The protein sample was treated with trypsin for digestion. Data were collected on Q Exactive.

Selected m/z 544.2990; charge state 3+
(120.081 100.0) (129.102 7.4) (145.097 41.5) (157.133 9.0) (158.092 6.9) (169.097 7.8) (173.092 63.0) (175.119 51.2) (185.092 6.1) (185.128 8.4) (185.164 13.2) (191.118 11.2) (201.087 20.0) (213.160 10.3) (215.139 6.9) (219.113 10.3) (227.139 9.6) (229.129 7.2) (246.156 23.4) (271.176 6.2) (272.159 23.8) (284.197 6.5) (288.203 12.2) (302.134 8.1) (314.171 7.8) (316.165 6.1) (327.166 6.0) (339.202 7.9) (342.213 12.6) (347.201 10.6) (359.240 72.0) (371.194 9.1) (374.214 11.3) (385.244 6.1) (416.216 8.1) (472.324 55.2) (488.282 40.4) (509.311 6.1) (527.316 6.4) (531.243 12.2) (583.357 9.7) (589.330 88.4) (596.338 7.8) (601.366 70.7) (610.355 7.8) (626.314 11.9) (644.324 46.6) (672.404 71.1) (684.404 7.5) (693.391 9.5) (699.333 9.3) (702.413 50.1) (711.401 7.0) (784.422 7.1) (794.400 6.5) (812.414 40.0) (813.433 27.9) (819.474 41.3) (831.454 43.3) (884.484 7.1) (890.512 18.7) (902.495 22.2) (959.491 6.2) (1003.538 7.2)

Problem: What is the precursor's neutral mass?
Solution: That works out to 1629.875 Da: (m/z − 1.00728) × 3.

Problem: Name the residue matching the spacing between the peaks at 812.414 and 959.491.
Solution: Peak-to-peak difference 147.077; matches phenylalanine (F), residue mass 147.068.

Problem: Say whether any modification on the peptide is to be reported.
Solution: No.

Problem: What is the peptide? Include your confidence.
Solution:
- DTKADLPAFAELLAR (confidence 0.99)

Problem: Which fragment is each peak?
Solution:
- Imm-F, 120.081
- int(LA-CO), 157.133
- y1-NH3, 158.092
- int(PA), 169.097
- b3 2+, 173.092
- y1, 175.119
- int(LA), 185.128
- int(AF-CO), 191.118
- int(AE), 201.087
- int(AF), 219.113
- y2-NH3, 229.129
- y2, 246.156
- int(AEL), 314.171
- int(PAF), 316.165
- b3-H2O, 327.166
- y3-NH3, 342.213
- y3, 359.240
- b7 2+, 371.194
- b4, 416.216
- y4, 472.324
- b5, 531.243
- y5-H2O, 583.357
- y5, 601.366
- b6-H2O, 626.314
- b6, 644.324
- y6, 672.404
- a8, 784.422
- b8-H2O, 794.400
- b8, 812.414
- y7, 819.474
- y8, 890.512
- b9, 959.491

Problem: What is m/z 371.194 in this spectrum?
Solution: Ion b7 2+ is the peak at m/z 371.194: the first 7 residues (DTKADLP), charge 2+.

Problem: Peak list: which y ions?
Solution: y1, y2, y3, y4, y5, y6, y7 and y8.

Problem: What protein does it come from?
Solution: Short chain dehydrogenase (ERS007703_04271, A0A0U0SJF0), residues 210 to 224; number of other genes with the same peptide: 6.